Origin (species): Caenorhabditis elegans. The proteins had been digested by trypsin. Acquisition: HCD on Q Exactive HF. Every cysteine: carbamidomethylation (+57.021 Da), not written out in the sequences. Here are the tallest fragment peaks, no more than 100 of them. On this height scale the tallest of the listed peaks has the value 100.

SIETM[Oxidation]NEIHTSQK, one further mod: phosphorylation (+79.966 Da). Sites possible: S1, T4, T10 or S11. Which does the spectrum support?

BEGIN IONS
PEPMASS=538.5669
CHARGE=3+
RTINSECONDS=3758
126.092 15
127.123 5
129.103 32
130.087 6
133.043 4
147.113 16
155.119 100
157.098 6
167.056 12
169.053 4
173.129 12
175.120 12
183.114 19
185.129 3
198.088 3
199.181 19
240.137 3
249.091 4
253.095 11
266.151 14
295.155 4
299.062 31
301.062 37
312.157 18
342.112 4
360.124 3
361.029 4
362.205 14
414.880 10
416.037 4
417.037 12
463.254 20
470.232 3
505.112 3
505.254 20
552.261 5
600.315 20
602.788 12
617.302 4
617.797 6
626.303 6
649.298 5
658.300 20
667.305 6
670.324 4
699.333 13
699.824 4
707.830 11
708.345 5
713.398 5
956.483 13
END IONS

S1 accounts for y10^2 at 602.788 and y11^2 at 667.305, which T4 cannot do. Agreement with y4 at 463.254, y5 at 600.315 and y8 at 956.483 is found for S1 but not for T10. The modification must be on S1, not on S11, to fit y3 at 362.205, y4 at 463.254 and y5 at 600.315. S1 carries the modification: S[Phospho]IETM[Oxidation]NEIHTSQK.

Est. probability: 99%
What each peak is: y1 (147.113) | y3 (362.205) | y4 (463.254) | y5 (600.315) | y6 (713.398) | y8 (956.483) | y9^2 (552.261) | y10^2 (602.788) | y11^2 (667.305) | y1-H2O (129.103) | y1-NH3 (130.087) | y8-NH3^2 (470.232) | y11-H2O^2 (658.300) | b2-H3PO4 (183.114) | b3-H3PO4 (312.157) | a2 (253.095)